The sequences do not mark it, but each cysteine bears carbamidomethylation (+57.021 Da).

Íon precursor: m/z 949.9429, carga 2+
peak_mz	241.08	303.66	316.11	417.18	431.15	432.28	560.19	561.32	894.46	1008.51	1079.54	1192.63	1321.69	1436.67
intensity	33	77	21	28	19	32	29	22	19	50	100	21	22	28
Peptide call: EEGFDEIANWFETLAK
Confidence: confident
Modifications: none
Formula: C87H123N19O29
Calculated mass: 1897.8734 Da
Precursor error: -1.1 ppm
Cleavages seen: 8 of 15
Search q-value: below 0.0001
Protein: Rubrerythrin (BGV66_16430, A0A108NGF1)
Residues the ladder does not order: E1-G3, F4-D5, W10-F11, T13-K16
Fragment assignments: 241.08 -> b(2)-H2O; 316.11 -> b(3); 432.28 -> y(4); 560.19 -> b(5)-H2O; 561.32 -> y(5); 894.46 -> y(7); 1008.51 -> y(8); 1079.54 -> y(9); 1192.63 -> y(10); 1321.69 -> y(11)

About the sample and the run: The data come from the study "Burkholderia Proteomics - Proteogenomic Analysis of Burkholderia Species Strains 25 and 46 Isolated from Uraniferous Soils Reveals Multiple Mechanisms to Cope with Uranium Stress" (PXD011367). Sample: Burkholderia sp. H5.7(2011). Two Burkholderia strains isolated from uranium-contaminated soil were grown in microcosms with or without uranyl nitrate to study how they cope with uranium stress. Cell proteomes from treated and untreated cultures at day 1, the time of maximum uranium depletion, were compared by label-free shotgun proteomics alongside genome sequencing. Sample conditions: strain: SRS-46; genome: SAMN08567954; material: cells; treatment: untreated (no uranium); dose: 0 µM uranium; time: 1 day; medium: 4 M medium with 0.04% yeast extract. Cleavage enzyme: trypsin. Spectra were acquired on Q Exactive.